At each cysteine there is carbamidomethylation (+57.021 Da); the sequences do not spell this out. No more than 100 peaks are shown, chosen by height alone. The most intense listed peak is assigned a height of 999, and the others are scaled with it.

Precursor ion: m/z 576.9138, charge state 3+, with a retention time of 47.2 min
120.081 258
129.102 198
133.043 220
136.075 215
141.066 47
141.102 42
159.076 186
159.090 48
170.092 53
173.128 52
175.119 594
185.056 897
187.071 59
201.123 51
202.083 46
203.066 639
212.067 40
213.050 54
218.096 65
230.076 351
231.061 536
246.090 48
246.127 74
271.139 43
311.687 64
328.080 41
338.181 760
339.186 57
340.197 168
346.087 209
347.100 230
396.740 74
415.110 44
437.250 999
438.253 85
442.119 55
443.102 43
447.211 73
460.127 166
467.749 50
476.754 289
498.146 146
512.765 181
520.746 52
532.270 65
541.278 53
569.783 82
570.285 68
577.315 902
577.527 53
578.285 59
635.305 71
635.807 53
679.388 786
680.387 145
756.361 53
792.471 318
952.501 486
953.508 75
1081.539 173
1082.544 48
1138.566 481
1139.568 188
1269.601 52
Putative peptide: DDDNMGECLK[+114.0429]VYR (confidence 99%)
Modifications: a diglycine remnant of ubiquitin on K10
Elemental formula: C69H109N21O27S2
Theoretical neutral mass: 1727.7243 Da
Precursor mass error: -2.7 ppm
Order not shown by the fragments: none
Peak annotations: immonium C(cam) 133.043; immonium Y 136.075; int GE-CO 159.076; y1 175.119; int GE 187.071; int DN-CO 202.083; a2 203.066; b2-H2O 213.050; int NM-CO 218.096; int DN 230.076; b2 231.061; int NM 246.090; b3-H2O 328.080; y2 338.181; y2 iso1 339.186; y4^2 340.197; b3 346.087; int GEC 347.100; y5^2 396.740; y3 437.250; y3 iso1 438.253; b4-H2O 442.119; b4-NH3 443.102; b4 460.127; y6^2 476.754; y7-H2O^2 532.270; y7^2 541.278; y8^2 569.783; y8^2 iso1 570.285; y9^2 635.305; y9^2 iso1 635.807; y4 679.388; y4 iso1 680.387; y5 792.471; y6 952.501; y6 iso1 953.508; y7 1081.539; y7 iso1 1082.544; y8 1138.566; y8 iso1 1139.568; y9 1269.601

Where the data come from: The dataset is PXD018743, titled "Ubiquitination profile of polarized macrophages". Species: Mus musculus. Recorded for this sample: material: macrophages; treatment: lipopolysaccharide; extract: K-ε-GG ubiquitin remnant peptide enrichment. Proteins were proteolysed with trypsin. These are HCD spectra acquired on Q Exactive.